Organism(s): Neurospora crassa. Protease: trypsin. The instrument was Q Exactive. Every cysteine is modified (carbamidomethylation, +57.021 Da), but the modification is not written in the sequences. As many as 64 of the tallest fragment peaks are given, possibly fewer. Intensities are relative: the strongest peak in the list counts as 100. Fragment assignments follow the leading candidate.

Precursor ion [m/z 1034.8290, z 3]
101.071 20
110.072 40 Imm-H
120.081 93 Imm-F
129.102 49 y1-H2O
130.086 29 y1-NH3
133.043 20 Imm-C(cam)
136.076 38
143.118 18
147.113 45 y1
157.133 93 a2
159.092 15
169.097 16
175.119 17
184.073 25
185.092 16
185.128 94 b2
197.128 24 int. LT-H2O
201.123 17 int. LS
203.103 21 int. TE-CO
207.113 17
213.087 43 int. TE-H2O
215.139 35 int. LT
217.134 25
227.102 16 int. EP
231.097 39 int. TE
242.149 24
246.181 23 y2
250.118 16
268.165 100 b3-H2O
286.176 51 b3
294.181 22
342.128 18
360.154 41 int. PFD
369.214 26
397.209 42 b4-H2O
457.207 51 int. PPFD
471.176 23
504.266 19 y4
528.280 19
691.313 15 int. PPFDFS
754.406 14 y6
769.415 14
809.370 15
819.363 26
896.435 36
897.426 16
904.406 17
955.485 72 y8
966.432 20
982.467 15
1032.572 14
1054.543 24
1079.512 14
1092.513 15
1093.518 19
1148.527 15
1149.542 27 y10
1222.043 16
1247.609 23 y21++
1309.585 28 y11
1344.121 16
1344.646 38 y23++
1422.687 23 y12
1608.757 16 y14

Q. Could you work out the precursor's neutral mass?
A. That works out to 3101.465 Da: (m/z − 1.00728) × 3.

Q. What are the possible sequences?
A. ALTEPPFDFSQ[+0.9840]FLSVICGHSNHLEEVK (85%) / another sequence or form (15%)

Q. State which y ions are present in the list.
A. y1, y2, y4, y6, y8, y10, y11, y12, y14, y21 and y23.

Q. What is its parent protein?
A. Pentafunctional AROM polypeptide (aro-1, Q8X071), residues 1016 to 1042.

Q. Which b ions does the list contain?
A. b2 and b3.

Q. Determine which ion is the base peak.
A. What appears at m/z 268.165 is b3-H2O, namely the first 3 residues (ALT), charge 1+ after loss of water.